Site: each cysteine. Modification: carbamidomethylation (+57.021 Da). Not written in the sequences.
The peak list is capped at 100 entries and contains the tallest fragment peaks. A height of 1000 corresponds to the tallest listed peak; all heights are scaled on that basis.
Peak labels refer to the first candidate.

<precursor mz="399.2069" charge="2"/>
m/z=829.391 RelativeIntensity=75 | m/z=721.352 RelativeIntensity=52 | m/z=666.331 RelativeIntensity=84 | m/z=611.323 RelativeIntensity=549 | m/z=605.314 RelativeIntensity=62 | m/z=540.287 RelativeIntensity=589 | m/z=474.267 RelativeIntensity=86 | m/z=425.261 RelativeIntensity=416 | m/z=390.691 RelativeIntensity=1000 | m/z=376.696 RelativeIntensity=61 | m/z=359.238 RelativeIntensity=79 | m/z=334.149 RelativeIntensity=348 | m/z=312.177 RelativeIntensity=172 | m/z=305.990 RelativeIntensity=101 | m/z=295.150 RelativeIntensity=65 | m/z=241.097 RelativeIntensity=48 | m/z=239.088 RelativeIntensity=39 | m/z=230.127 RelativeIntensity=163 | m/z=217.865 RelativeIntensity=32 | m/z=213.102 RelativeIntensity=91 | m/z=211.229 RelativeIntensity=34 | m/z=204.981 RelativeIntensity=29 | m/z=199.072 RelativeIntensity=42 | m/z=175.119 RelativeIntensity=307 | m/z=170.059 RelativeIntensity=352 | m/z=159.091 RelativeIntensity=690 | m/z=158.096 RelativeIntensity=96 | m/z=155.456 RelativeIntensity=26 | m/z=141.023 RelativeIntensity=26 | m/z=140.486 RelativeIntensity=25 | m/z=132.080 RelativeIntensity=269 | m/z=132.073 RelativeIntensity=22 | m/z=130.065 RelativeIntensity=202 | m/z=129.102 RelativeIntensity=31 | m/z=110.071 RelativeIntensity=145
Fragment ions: 110.07 (H immonium), 159.09 (W immonium), 175.12 (y1), 230.13 (a2), 295.15 (y2-NH3), 312.18 (y2), 390.69 (parent-NH3++), 425.26 (y3), 540.29 (y4), 611.32 (y5)
Match: WADIHR
Confidence: firm, 99%
Matched intensity: 64% | Residues the ladder does not order: none

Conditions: Sample: Homo sapiens. Which fragmentation method? HCD.